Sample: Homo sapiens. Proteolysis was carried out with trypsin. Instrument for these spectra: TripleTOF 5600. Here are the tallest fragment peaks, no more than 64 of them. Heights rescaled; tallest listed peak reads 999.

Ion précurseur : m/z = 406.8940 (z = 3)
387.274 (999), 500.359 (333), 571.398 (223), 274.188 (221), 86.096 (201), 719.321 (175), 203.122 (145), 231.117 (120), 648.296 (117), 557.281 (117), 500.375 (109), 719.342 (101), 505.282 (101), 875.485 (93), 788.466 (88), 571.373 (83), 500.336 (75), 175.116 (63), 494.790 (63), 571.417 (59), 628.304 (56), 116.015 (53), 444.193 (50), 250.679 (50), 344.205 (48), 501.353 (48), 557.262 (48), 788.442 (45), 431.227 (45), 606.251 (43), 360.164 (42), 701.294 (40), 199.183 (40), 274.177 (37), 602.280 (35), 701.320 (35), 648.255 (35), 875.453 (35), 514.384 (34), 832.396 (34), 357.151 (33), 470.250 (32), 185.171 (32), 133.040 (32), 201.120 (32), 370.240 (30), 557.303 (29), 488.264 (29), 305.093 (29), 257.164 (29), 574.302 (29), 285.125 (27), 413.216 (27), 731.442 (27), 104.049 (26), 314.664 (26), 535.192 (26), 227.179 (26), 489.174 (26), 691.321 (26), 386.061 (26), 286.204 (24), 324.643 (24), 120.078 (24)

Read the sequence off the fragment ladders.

Precursor m/z = 406.8940, charge = 3+, neutral mass = 1217.660 Da.

The y-ion series, read from the C-terminus, with a start of 19.018 (water plus a proton):
y1 175.116: +156.098 = R
y2 274.188: +99.072 = V
y3 387.274: +113.086 = L/I
y4 500.359: +113.085 = L/I
y5 571.398: +71.039 = A
y7 788.442: +217.044 = a gap that could be C(+57.02) + G
y8 875.485: +87.043 = S
Final y -> MH+: 343.18 = a gap (residues unknown)

From the N-terminus, the b series, with one proton (1.007) as its origin:
b2 231.117: +230.110 = a gap that could be E + T, or M + V
b3 344.205: +113.088 = L/I
b4 431.227: +87.022 = S
b6 648.296: +217.069 = a gap that could be C(+57.02) + G
b7 719.321: +71.025 = A
b8 832.396: +113.075 = L/I
Gap from the last b ion to MH+ - H2O: 368.26 = a gap (residues unknown)

Reading, N- to C-terminus: [230.110 Da]LS[217.069 Da]ALLVR (unresolved stretches are given as masses). L stands for leucine or isoleucine, which have the same mass.

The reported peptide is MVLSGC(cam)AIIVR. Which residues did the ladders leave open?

230.110 Da is MV, whose residues add up to 230.109.
217.069 Da is GC(cam), whose residues add up to 217.052.
The peptide's calculated mass is 1217.662 Da.

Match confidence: 0.99
Marked peaks: 387.274 [y3], 500.359 [y4], 571.398 [y5], 274.188 [y2], 86.096 [imm L/I], 719.321 [b7], 203.122 [a2], 231.117 [b2], 648.296 [b6], 875.485 [y8], 175.116 [y1], 494.790 [y9(2+)], 250.679 [y4(2+)], 344.205 [b3], 788.442 [y7], 431.227 [b4], 701.320 [b7-H2O], 832.396 [b8], 470.250 [b5-H2O], 370.240 [y3-NH3], 305.093 [internal-SGC(cam)], 257.164 [y2-NH3], 413.216 [b4-H2O], 286.204 [y5(2+)]